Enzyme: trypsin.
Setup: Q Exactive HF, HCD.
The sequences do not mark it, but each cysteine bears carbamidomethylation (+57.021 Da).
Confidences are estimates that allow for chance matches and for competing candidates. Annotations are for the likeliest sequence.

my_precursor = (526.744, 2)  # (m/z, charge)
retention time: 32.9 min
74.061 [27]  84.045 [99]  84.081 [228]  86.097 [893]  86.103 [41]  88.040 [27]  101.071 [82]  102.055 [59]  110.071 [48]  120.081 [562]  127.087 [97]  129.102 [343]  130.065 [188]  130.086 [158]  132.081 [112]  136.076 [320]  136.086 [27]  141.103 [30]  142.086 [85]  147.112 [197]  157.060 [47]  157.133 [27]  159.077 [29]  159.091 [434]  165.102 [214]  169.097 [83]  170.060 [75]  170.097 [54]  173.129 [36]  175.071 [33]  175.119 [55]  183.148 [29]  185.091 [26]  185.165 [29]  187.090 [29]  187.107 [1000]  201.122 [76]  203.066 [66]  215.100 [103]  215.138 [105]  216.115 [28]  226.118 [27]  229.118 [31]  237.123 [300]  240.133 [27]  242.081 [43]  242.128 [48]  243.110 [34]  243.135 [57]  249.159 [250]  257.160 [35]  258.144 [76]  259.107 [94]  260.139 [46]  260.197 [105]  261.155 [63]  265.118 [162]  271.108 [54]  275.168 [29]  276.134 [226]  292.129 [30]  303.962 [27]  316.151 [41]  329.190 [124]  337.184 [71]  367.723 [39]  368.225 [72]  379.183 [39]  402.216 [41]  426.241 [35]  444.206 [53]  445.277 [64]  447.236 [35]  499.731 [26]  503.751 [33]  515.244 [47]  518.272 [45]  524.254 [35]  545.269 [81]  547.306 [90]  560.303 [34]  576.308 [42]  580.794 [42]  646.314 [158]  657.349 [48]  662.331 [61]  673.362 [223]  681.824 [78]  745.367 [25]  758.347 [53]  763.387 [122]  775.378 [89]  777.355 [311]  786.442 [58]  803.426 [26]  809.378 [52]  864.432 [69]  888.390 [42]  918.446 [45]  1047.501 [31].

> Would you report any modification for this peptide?
Modifications to report: none.

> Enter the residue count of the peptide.
Length: 9 residues.

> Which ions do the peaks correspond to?
175.119: y1; 329.190: y3; 545.269: y5; 646.314: y6; 777.355: y7; 276.134: b2; 888.390: y8-NH3; 444.206: y8-H2O++; 259.107: b2-NH3; 379.183: a3; 74.061: imm T; 84.045: imm E-H2O; 101.071: imm Q; 102.055: imm E; 120.081: imm F

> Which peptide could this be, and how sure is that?
  FQMTSEGPR - 99%
Probable second peptide in the scan: DVSDIEDDKDGIQK, charge 3, m/z 526.25; its peaks: 147.112: y1; 215.100: b2; 445.277: y4; 560.303: y5; 803.426: y7; 918.446: y8; 1047.501: y9